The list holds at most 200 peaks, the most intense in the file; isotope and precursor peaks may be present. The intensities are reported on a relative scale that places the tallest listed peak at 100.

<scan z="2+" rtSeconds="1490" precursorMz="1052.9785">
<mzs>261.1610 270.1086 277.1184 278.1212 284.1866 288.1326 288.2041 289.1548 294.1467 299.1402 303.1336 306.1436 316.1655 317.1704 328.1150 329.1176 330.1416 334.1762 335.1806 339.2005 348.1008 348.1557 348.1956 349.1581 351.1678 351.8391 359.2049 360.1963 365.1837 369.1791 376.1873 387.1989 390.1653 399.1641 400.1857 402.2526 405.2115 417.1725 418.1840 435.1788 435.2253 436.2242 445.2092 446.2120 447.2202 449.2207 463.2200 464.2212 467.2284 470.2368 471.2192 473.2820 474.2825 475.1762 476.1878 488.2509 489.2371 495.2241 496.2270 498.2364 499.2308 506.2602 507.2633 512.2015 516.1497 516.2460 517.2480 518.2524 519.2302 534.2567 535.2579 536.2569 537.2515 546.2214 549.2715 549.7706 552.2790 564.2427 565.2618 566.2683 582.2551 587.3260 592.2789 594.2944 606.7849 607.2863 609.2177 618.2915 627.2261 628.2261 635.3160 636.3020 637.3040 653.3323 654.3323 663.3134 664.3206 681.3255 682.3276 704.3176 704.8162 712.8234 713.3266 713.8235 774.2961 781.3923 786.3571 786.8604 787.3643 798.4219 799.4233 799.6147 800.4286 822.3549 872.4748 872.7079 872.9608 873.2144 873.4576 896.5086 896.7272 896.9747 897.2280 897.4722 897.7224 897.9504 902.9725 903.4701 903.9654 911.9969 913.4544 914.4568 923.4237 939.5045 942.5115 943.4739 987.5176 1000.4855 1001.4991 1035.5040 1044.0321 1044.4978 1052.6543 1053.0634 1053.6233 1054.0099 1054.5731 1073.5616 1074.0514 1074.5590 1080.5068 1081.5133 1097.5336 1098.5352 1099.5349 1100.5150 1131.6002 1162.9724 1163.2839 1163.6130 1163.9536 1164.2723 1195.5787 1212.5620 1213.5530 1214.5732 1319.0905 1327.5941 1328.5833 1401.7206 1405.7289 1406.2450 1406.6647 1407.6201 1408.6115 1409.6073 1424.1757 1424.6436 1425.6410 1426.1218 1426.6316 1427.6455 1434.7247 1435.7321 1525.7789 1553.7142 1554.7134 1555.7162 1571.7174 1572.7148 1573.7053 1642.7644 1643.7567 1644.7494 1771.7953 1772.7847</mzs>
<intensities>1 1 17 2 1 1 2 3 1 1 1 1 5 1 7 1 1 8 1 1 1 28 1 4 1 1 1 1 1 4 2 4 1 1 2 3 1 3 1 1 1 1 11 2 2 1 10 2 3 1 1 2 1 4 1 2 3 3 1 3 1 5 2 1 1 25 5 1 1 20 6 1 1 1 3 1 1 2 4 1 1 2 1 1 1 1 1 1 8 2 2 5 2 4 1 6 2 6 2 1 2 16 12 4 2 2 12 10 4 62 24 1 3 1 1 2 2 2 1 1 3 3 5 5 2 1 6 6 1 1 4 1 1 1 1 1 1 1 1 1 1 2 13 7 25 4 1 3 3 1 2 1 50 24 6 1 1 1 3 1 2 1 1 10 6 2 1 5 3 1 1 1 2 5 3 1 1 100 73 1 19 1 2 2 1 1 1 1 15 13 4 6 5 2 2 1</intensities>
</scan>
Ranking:
  SVFEAFPDDPSDPNNANLR | secure
Modified residues: none
Formula: C91H133N25O33
Calculated monoisotopic mass: 2103.9498 Da
Matched intensity: 74%
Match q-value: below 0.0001
From protein: histidine kinase (MXAN_3879, Q1D5L4)
Residues: 50-68
Order taken from the database: S1-F3, P13-N14, L18-R19
Fragment ions:
* 288.20 = y2
* 402.25 = y3
* 473.28 = y4
* 587.33 = y5
* 798.42 = y7
* 913.45 = y8
* 1000.49 = y9
* 1097.53 = y10
* 549.27 = y10(2+)
* 1212.56 = y11
* 606.78 = y11(2+)
* 1327.59 = y12
* 1424.64 = y13
* 712.82 = y13(2+)
* 1571.72 = y14
* 786.36 = y14(2+)
* 1642.76 = y15
* 1771.80 = y16
* 334.18 = b3
* 463.22 = b4
* 534.26 = b5
* 681.33 = b6
* 781.39 = y7-NH3
* 1080.51 = y10-NH3
* 1407.62 = y13-NH3
* 704.32 = y13-NH3(2+)
* 1553.71 = y14-H2O
* 316.17 = b3-H2O
* 445.21 = b4-H2O
* 516.25 = b5-H2O
* 663.31 = b6-H2O
* 435.23 = a4
* 506.26 = a5
* 653.33 = a6
* 277.12 = int. FE
* 328.12 = int. PDD
* 348.16 = int. FEA
* 376.19 = int. VFE
* 495.22 = int. FEAF
* 512.20 = int. PDDPS
* 627.23 = int. PDDPSD
* 278.12 = int. FE iso1
* 317.17 = b3-H2O iso1
* 329.12 = int. PDD iso1
* 335.18 = b3 iso1
* 349.16 = int. FEA iso1
* 446.21 = b4-H2O iso1
* 464.22 = b4 iso1
* 474.28 = y4 iso1
* 496.23 = int. FEAF iso1
* 507.26 = a5 iso1
* 517.25 = b5-H2O iso1
* 518.25 = b5-H2O iso2
* 535.26 = b5 iso1
* 536.26 = b5 iso2
* 549.77 = y10(2+) iso1
* 607.29 = y11(2+) iso1
* 628.23 = int. PDDPSD iso1
* 654.33 = a6 iso1
* 664.32 = b6-H2O iso1
* 682.33 = b6 iso1
* 704.82 = y13-NH3(2+) iso1
* 713.33 = y13(2+) iso1
* 713.82 = y13(2+) iso2
* 786.86 = y14(2+) iso1
* 787.36 = y14(2+) iso2
* 799.42 = y7 iso1
* 800.43 = y7 iso2
* 914.46 = y8 iso1
* 1081.51 = y10-NH3 iso1
* 1098.54 = y10 iso1
* 1099.53 = y10 iso2
* 1408.61 = y13-NH3 iso1
* 1409.61 = y13-NH3 iso2
* 1425.64 = y13 iso1
* 1554.71 = y14-H2O iso1
* 1555.72 = y14-H2O iso2
* 1572.71 = y14 iso1
* 1573.71 = y14 iso2
* 1643.76 = y15 iso1
* 1644.75 = y15 iso2
* 1772.78 = y16 iso1

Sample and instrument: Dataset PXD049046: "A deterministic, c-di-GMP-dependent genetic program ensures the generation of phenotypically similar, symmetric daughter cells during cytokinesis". Organism(s): Myxococcus xanthus. Conditions of this sample: material: cells; treatment: biotin 100 µM and cephalexin 35 µg/ml; time: 4 h; medium: 1% CTT liquid medium; extract: streptavidin enrichment of biotinylated proteins, on-bead tryptic digest. enzyme=trypsin. The mass spectrometer used was Orbitrap Exploris 480, with HCD as the fragmentation method.